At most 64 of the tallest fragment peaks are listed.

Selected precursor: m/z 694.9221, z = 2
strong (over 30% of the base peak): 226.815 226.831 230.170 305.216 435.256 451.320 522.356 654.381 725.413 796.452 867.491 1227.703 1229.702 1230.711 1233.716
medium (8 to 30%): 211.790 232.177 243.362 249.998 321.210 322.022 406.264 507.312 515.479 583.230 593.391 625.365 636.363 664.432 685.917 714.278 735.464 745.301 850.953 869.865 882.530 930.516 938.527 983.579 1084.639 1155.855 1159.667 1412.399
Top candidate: [TMTpro]-TTFAAAAK[TMTpro] (99%)
Modified residues: a TMTpro tag on the N-terminus and a TMTpro tag on K8; Formula: C51[13C]14H107N11[15N]4O17; Share of listed intensity explained: 42%; Backbone bonds with an ion: 7 of 7; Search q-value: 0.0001; Observed mass: 1387.830 Da; Order not fixed by the main ion series: none
Identified fragments: tag ion (305.216), b1 (406.264), y1 (451.320), b2 (507.312), y2 (522.356), y3 (593.391), b3-18 (636.363), b3 (654.381), y4 (664.432), precursor-18^2 (685.917), b4 (725.413), y5 (735.464), b5 (796.452), b6 (867.491), y6 (882.530), b7 (938.527), y7 (983.579)

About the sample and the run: The enzyme used for digestion was trypsin. For these measurements the instrument was Orbitrap Fusion Lumos.